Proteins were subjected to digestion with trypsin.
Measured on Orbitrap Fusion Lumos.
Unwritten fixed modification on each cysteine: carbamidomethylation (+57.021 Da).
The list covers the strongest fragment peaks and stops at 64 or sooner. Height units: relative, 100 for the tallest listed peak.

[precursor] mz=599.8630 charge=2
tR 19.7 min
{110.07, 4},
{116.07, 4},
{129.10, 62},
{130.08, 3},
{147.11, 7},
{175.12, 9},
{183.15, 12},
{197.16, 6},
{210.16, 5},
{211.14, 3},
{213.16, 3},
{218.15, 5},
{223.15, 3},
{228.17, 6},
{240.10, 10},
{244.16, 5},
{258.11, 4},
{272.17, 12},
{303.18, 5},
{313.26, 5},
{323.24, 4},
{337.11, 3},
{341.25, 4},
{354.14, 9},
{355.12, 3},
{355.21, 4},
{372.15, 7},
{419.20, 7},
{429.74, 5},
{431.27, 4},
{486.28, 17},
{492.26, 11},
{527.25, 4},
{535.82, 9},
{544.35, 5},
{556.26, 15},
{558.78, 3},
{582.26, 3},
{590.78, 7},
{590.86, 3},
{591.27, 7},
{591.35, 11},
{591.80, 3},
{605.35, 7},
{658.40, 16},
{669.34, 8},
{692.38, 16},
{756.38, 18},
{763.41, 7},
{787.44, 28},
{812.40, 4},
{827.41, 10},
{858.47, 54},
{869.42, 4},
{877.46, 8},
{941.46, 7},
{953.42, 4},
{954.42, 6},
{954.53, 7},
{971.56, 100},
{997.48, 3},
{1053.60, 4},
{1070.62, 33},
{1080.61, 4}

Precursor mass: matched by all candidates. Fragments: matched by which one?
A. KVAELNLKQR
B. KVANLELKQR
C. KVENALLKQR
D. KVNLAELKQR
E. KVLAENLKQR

E. How many b and y ions match? 10 for A, 9 for B, 9 for C, 9 for D and 14 for E.

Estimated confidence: 99%
Matched peaks:
175.12	y1 +R
303.18	y2 +Q
431.27	y3 +K
544.35	y4 +L
658.40	y5 +N
787.44	y6 +E
858.47	y7 +A
429.74	y7(2+)
971.56	y8 +L
486.28	y8(2+)
1070.62	y9 +V
535.82	y9(2+)
228.17	b2 +KV
341.25	b3 +L
954.53	y8-NH3
1053.60	y9-NH3
210.16	b2-H2O
211.14	b2-NH3
323.24	b3-H2O
313.26	a3
590.86	prec-H2O(2+)
591.35	prec-NH3(2+)
213.16	int(VL)